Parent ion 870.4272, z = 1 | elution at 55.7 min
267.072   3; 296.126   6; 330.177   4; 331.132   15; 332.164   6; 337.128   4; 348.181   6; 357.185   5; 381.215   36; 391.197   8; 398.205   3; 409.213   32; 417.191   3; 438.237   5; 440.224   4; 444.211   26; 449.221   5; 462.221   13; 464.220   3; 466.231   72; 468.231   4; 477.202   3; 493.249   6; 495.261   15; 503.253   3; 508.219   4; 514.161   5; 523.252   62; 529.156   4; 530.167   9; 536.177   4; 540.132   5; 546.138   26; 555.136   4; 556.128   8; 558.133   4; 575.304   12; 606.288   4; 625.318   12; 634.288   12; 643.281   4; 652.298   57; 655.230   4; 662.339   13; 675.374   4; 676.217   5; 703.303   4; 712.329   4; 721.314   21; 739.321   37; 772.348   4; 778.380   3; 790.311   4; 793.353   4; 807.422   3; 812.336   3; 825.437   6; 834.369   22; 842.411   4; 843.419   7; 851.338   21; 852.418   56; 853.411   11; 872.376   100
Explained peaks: {"296.126": "b3", "331.132": "internal GGES", "348.181": "y3", "381.215": "a4", "391.197": "b4-H2O", "409.213": "b4", "438.237": "a5", "444.211": "y5-H2O", "462.221": "y5", "466.231": "b5", "495.261": "a6", "523.252": "b6", "575.304": "y6", "634.288": "b7-H2O", "652.298": "b7", "662.339": "y7", "721.314": "b8-H2O", "739.321": "b8", "852.418": "precursor-H2O", "853.411": "precursor-NH3"}
Suggested sequence: (pyro)-QPSLGGESL
Confidence: very high
Modified residues: cyclisation to pyroglutamate on the N-terminus; Explained intensity: 60%; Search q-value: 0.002; Source protein: Zinc finger protein 410 (ZNF410, Q86VK4); Protein positions: 402-410; Observed mass: 869.420 Da; Order not fixed by the main ion series: Q1-P2

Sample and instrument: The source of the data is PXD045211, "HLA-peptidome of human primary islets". The sample analysed here came from Homo sapiens. Conditions of this sample: material: pancreatic islets; clinical group: non-diabetic donor; treatment: none (untreated); extract: HLA class I-bound peptides (W6/32 immunoprecipitation). No protease step here; the peptides were measured undigested. These spectra were measured on timsTOF SCP.